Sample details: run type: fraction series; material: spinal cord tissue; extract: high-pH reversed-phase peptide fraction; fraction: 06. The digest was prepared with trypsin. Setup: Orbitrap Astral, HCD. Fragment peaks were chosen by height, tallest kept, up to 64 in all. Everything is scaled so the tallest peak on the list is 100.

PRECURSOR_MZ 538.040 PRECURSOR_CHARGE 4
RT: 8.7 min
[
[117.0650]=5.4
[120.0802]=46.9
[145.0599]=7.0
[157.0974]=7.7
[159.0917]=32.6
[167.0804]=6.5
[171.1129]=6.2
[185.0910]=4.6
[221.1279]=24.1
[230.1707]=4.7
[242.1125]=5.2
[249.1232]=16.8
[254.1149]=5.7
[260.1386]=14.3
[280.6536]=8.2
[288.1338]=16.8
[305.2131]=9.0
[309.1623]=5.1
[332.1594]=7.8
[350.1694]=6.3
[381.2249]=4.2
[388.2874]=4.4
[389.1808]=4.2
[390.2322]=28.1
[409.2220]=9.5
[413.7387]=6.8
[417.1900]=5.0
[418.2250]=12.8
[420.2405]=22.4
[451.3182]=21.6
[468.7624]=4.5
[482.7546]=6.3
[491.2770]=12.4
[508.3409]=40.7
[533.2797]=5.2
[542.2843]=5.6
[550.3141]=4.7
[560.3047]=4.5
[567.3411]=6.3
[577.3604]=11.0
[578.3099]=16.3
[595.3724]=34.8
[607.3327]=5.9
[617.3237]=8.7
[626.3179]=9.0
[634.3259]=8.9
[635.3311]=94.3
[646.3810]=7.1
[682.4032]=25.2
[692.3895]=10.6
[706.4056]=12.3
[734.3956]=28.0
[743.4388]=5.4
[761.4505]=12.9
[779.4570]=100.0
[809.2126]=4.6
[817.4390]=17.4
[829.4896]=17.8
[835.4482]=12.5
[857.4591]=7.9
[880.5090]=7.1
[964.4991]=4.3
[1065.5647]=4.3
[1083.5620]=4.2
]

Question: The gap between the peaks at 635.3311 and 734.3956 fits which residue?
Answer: gap=99.0645; residue=valine (V); residue mass=99.0684

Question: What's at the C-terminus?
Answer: The residue is lysine (K).

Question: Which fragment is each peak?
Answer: y1 +K[+304.2071] 451.3182, y2 +G 508.3409, y3 +S 595.3724, y4 +S 682.4032, y5 +P 779.4570, y5(2+) 390.2322, y6 +T 880.5090, b1 +[+304.2071]-D 420.2405, b2 +A 491.2770, b3 +S 578.3099, b4 +G 635.3311, b5 +V 734.3956, b6 +T 835.4482, b8 +FT 1083.5620, y3-H2O 577.3604, y5-H2O 761.4505, y5-H2O(2+) 381.2249, b3-H2O 560.3047, b4-H2O 617.3237, b6-H2O 817.4390, b7-H2O 964.4991, a3 550.3141, a4 607.3327, a5 706.4056, int(SG-CO) 117.0650, int(SG) 145.0599, int(GV) 157.0974, int(PS-H2O) 167.0804, int(PS) 185.0910, int(TF-CO) 221.1279, int(TF) 249.1232, int(TW-CO) 260.1386, int(TW) 288.1338, int(TFT-H2O) 332.1594, int(TFT) 350.1694, int(TWT) 389.1808, F immonium 120.0802, W immonium 159.0917, tag ion 305.2131

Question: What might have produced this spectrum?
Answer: [+304.2071]-DASGVTFTWTPSSGK[+304.2071]
Probability: 0.99

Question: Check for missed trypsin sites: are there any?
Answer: No.

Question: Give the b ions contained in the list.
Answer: b1, b2, b3, b4, b5, b6 and b8.

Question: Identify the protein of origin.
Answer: Immunoglobulin heavy constant alpha 1 (IGHA1, P01876), residues 154 to 168.